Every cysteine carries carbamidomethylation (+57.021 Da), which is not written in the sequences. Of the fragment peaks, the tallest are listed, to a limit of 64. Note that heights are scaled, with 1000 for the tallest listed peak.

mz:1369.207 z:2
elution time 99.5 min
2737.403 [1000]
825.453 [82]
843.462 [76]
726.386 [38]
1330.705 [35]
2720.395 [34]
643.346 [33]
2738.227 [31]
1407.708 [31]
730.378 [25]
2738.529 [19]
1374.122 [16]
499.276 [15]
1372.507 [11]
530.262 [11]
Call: MAILDVSLPSGFVPDYTSLNELLSR
Chance of being right: 0.60
Precursor neutral mass: 2736.399 Da
Explained peaks:
b6	643.346
b7	730.378
b8-H2O	825.453
b8	843.462
b13	1330.705
y12	1407.708
parent	2737.403

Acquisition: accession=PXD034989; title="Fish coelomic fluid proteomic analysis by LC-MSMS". Digested with trypsin. The mass spectrometer used for acquisition was timsTOF Pro.